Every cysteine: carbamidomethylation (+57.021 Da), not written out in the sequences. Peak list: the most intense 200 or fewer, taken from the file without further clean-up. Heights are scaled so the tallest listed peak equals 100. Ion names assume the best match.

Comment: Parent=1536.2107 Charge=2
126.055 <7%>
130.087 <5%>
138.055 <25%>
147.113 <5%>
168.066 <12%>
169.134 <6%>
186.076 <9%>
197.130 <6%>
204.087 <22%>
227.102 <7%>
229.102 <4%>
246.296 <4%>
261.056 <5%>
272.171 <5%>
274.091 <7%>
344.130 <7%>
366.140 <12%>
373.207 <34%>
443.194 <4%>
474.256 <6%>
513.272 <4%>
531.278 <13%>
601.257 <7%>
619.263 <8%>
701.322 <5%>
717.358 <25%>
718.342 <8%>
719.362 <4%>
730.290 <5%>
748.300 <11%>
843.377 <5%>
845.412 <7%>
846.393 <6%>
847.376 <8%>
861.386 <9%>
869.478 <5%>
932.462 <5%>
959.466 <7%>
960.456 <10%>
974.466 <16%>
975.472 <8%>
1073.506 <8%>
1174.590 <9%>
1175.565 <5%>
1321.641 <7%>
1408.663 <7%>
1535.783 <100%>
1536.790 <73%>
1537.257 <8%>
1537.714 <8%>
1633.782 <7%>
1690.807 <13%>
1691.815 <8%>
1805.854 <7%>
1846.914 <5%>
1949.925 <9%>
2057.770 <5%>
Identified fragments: [(130.087, "y1-NH3"), (147.113, "y1"), (169.134, "a2"), (197.130, "b2"), (227.102, "int PE"), (229.102, "int PM"), (344.130, "int PMN[+0.9840]"), (373.207, "y3"), (443.194, "b4"), (474.256, "y4"), (513.272, "y5-H2O"), (531.278, "y5"), (717.358, "y6"), (845.412, "y7"), (847.376, "b8"), (932.462, "a9"), (960.456, "b9"), (974.466, "y8"), (975.472, "y8 13C"), (1073.506, "y9"), (1174.590, "y10"), (1321.641, "y11"), (1408.663, "y12"), (1633.782, "y14"), (1690.807, "y15"), (1691.815, "y15 13C")]
Candidate: VPMN[+0.9840]GFAELYGSNGPQSFTVEQWGTPEK
Reliability: 45%
Runners-up: VPMNGFAELYGSN[+0.9840]GPQSFTVEQWGTPEK, probability 45%
Protein match: E3 ubiquitin-protein ligase NEDD4 (NEDD4, P46934) | Residues: 1252-1279 | Species: Homo sapiens | Measured neutral mass: 3070.407 Da

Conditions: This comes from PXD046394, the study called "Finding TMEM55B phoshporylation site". The sample was taken from Homo sapiens. Experimental condition: strain: U2OS; material: cells; genotype: TMEM55B wild type-GFP expression (adenovirus); extract: GFP pull-down, gel band, chymotrypsin digest. Recorded with HCD fragmentation (instrument: Orbitrap Fusion Lumos).